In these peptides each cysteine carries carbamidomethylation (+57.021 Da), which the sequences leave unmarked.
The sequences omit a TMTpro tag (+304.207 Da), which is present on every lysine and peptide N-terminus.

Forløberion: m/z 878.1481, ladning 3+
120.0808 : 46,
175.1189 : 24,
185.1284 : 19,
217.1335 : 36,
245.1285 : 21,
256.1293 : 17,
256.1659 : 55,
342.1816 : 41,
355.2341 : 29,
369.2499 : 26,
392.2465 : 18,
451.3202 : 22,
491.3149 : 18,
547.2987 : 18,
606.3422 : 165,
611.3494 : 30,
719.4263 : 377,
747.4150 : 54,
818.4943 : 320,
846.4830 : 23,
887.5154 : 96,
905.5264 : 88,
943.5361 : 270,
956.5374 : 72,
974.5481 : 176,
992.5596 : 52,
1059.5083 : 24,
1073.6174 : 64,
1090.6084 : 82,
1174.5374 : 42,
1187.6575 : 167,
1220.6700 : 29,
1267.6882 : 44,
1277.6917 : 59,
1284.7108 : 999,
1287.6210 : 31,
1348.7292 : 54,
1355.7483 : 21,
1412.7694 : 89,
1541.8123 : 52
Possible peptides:
#1 SVDLVSSVEGAPPFPVSLSWVR [99%]
Elemental formula: C115[13C]7H191N27[15N]2O35
Error: -0.3 ppm
Share of listed intensity explained: 91%
Backbone bonds with an ion: 18 of 21
Order not shown by the fragments: S17-L18, S19-V21
Peak annotations: F immonium 120.08; y1 175.12; int(PF-CO) 217.13; int(PF) 245.13; int(PPF) 342.18; b1 392.25; b2 491.31; y4 547.30; b3 606.34; b4 719.43; y6 747.42; b5 818.49; y7 846.48; b6-H2O 887.52; b6 905.53; y8 943.54; b7-H2O 974.55; b7 992.56; b8-H2O 1073.62; y9 1090.61; y10 1187.66; b9 1220.67; y11-NH3 1267.69; b10 1277.69; y11 1284.71; b11 1348.73; y12 1355.75; y13 1412.77; y14 1541.81

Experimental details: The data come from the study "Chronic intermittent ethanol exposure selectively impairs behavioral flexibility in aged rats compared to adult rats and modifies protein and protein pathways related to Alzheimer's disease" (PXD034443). The specimen is from Rattus norvegicus. Experimental condition: material: hippocampus; time: young adult (8 weeks old at start); tmt mix: ethanol gavage and water gavage rats; fraction: 11. The digesting enzyme was trypsin. The spectra were recorded on Q Exactive HF.